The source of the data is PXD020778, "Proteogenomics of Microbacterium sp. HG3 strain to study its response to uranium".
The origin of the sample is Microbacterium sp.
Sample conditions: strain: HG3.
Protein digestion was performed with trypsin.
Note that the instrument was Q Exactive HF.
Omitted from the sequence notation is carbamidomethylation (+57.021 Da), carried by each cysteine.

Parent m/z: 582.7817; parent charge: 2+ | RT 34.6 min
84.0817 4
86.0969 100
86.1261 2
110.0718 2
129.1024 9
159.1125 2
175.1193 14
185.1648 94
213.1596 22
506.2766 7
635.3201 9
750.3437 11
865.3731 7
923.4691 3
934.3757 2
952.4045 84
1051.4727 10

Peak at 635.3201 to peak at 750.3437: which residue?
The separation is 115.0236, consistent with aspartate (D) at residue mass 115.0269.

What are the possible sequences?
IVSDDESMLR (very strong)

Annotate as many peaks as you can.
86.0969  immonium L/I
175.1193  y1
185.1648  a2
213.1596  b2
506.2766  y4
635.3201  y5
750.3437  y6
865.3731  y7
952.4045  y8
1051.4727  y9

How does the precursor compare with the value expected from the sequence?
Since the calculated m/z is 582.7819, the error works out to -0.3 ppm.

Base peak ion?
Ion: immonium L/I. m/z: 86.0969. Corresponds to the immonium ion of leucine or isoleucine.

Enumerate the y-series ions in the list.
y1, y4, y5, y6, y7, y8 and y9.

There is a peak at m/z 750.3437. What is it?
The signal at m/z 750.3437 is annotated y6: the last 6 residues (DESMLR), charge 1+.